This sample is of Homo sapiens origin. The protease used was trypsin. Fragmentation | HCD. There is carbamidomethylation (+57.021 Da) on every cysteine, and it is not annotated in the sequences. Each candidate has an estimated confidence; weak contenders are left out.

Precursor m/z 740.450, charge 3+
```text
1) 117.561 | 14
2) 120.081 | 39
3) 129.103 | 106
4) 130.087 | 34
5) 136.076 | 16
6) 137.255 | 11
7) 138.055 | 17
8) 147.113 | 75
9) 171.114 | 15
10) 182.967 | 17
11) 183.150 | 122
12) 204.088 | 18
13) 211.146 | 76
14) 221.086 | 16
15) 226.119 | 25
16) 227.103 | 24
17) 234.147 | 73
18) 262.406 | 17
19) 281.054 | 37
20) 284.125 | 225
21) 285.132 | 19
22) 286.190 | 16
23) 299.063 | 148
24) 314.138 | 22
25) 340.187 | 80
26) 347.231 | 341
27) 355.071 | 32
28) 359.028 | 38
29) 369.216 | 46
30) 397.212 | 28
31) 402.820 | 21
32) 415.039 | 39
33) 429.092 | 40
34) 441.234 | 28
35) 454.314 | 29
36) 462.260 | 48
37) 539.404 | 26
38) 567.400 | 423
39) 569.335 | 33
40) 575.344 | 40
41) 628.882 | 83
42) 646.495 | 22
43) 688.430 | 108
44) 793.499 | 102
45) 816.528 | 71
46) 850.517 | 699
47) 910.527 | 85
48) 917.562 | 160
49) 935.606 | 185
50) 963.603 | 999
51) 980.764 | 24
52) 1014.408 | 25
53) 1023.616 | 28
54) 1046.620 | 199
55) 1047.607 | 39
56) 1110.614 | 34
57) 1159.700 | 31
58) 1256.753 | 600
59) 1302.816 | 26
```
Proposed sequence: RLIAIPEGIPIETKILDLSK (90%)
Formula: C102H179N25O29 | Theoretical neutral mass: 2218.3301 Da | Bond coverage: 15 of 19 | Organism: Homo sapiens | Measured neutral mass: 2218.328 Da
Peaks accounted for:
147.11 → y1
234.15 → y2
347.23 → y3
462.26 → y4
575.34 → y5
688.43 → y6
816.53 → y7
917.56 → y8
1046.62 → y9
1159.70 → y10
1256.75 → y11
628.88 → y11^2
454.31 → b4
567.40 → b5
793.50 → b7
850.52 → b8
963.60 → b9
129.10 → y1-H2O
130.09 → y1-NH3
910.53 → y17-NH3^2
1023.62 → y19-NH3^2
539.40 → a5
935.61 → a9
171.11 → int GI
183.15 → int IP-CO
211.15 → int IP
227.10 → int PE
284.13 → int PEG
340.19 → int IPE
397.21 → int IPEG
441.23 → int PIET
569.34 → int PIETK